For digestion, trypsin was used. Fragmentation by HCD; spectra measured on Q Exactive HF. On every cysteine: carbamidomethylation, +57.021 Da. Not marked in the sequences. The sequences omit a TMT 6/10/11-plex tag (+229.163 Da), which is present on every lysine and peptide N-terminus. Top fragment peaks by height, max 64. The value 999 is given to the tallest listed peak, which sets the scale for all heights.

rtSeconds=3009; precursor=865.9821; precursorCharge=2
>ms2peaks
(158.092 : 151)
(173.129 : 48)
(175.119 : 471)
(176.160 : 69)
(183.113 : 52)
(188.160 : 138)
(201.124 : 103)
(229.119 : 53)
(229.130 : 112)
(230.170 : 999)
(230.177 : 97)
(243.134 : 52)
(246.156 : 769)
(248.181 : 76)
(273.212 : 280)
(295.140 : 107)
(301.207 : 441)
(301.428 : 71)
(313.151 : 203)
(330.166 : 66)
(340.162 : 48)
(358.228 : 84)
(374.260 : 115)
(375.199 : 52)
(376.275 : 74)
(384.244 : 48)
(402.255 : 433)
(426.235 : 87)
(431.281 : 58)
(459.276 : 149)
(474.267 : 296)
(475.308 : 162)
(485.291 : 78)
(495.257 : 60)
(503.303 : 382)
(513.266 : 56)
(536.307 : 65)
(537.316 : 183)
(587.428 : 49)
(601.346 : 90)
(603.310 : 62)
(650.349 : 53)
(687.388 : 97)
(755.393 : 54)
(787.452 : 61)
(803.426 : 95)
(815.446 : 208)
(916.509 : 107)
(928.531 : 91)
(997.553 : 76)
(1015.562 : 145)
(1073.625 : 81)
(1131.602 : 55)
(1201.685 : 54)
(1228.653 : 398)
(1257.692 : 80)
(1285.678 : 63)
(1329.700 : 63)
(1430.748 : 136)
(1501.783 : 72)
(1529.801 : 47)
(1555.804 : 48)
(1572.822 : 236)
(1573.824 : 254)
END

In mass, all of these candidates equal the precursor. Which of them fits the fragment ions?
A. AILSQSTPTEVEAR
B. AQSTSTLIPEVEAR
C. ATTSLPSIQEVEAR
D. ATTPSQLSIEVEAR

D fits best.

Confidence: 0.99
Peak identities: 158.092 is y1-NH3 | 173.129 is LS-CO internal | 175.119 is y1 | 183.113 is LS-H2O internal | 201.124 is LS internal | 229.119 is EV internal | 229.130 is y2-NH3 | 230.170 is cleaved tag | 243.134 is IE internal | 246.156 is y2 | 273.212 is a1 | 295.140 is PSQ-H2O internal | 301.207 is b1 | 313.151 is PSQ internal | 330.166 is SIE internal | 374.260 is a2 | 375.199 is y3 | 384.244 is b2-H2O | 402.255 is b2 | 426.235 is PSQL internal | 474.267 is y4 | 475.308 is a3 | 485.291 is b3-H2O | 503.303 is b3 | 513.266 is PSQLS internal | 603.310 is y5 | 687.388 is b5 | 787.452 is a6 | 803.426 is y7 | 815.446 is b6 | 916.509 is y8 | 928.531 is b7 | 997.553 is b8-H2O | 1015.562 is b8 | 1131.602 is y10 | 1228.653 is y11 | 1257.692 is b10 | 1329.700 is y12 | 1430.748 is y13